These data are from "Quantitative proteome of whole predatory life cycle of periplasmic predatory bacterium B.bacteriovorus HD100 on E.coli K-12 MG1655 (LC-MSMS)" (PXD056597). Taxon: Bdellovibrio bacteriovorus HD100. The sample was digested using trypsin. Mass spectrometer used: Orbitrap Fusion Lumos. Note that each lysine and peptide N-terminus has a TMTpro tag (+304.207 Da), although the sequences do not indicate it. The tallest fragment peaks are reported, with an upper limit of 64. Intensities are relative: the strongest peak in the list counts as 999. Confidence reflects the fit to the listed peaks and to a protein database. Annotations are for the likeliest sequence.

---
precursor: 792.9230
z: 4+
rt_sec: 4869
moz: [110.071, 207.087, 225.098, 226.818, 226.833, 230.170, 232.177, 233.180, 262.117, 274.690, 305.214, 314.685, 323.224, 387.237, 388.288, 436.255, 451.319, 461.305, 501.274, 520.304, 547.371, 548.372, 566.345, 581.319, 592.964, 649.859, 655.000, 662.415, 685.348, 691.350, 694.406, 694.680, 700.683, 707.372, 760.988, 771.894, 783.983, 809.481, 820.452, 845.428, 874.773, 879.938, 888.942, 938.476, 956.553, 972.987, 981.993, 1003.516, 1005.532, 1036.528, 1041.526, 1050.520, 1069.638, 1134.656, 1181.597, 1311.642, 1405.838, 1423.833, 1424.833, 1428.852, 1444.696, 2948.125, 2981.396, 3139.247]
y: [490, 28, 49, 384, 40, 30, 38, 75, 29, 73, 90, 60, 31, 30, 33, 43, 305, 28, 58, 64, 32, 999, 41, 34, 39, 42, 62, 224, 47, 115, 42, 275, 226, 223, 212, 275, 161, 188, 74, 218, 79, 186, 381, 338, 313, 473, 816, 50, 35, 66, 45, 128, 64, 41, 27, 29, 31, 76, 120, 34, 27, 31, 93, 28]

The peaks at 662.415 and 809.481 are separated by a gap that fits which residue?
Taking the difference yields 147.066, in agreement with phenylalanine (F), residue mass 147.068.

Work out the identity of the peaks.
451.319 y1, 548.372 y2, 274.690 y2^2, 662.415 y3, 809.481 y4, 956.553 y5, 1069.638 y6, 520.304 b2, 501.274 b6^2, 649.859 b9^2, 707.372 b10^2, 771.894 b11^2, 888.942 b13^2, 938.476 b14^2, 981.993 b15^2, 1050.520 b16^2, 700.683 b16^3, 879.938 b13-18^2, 972.987 b15-18^2, 1041.526 b16-18^2, 207.087 internal SH-18, 225.098 internal SH, 262.117 internal FN, 110.071 immonium H, 305.214 intact tag

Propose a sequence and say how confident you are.
TNPNNRPSIDEFSVSHIFFNPK (confidence 99%)

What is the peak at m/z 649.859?
Assignment for m/z 649.859: b9^2, i.e. the first 9 residues (TNPNNRPSI), charge 2+.

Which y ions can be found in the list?
y1, y2, y3, y4, y5 and y6.

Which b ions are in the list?
b2, b6, b9, b10, b11, b13, b14, b15 and b16.

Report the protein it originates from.
Survival protein SurA (surA, Q6MRQ7), residues 156 to 177.